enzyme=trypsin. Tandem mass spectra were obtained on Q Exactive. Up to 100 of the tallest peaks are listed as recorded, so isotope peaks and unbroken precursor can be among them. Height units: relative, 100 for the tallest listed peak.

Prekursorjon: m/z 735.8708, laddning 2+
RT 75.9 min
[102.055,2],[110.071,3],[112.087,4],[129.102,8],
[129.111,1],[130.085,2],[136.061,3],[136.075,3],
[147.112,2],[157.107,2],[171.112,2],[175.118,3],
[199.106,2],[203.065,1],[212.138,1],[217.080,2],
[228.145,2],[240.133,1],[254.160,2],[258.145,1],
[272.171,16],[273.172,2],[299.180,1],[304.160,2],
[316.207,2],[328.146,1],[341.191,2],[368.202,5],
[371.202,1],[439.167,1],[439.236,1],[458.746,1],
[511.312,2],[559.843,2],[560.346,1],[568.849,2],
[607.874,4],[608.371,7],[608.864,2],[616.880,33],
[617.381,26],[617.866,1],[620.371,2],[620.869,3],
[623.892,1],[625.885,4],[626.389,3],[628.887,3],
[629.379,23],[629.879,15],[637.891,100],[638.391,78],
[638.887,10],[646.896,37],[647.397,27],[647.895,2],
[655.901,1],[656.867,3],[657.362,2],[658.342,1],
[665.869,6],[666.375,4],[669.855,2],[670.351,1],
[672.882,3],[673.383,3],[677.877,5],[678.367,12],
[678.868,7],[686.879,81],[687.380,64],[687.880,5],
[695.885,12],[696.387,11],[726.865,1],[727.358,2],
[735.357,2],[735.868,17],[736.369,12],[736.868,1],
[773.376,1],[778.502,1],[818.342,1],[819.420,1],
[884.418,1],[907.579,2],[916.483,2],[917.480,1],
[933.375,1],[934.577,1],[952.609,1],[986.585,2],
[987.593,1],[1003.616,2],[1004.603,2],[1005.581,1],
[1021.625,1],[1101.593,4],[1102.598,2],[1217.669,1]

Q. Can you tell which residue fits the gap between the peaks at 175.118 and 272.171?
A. Here the gap is 97.053, a match for proline (P) with its residue mass of 97.053.

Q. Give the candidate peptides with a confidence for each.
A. RAAS[+79.9663]ALLLRS[+79.9663]PR
Reliability: confident, 99%
Lower-ranked matches: none

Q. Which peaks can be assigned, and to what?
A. 112.087 is immonium R-NH3, 129.111 is a1, 157.107 is y1-H2O, 175.118 is y1, 228.145 is b2, 254.160 is y2-H2O, 272.171 is y2, 273.172 is y2 iso1, 299.180 is b3, 341.191 is y3-H3PO4, 368.202 is b4-H3PO4, 439.167 is y3, 439.236 is b5-H3PO4, 686.879 is p-H3PO4^2+, 687.380 is p-H3PO4^2+ iso1, 687.880 is p-H3PO4^2+ iso2, 726.865 is p-H2O^2+, 727.358 is p-NH3^2+, 735.868 is p^2+, 736.369 is p^2+ iso1, 736.868 is p^2+ iso2, 778.502 is b8-H3PO4, 907.579 is y8-H3PO4, 934.577 is b9-H3PO4, 1101.593 is b10-H3PO4, 1102.598 is b10-H3PO4 iso1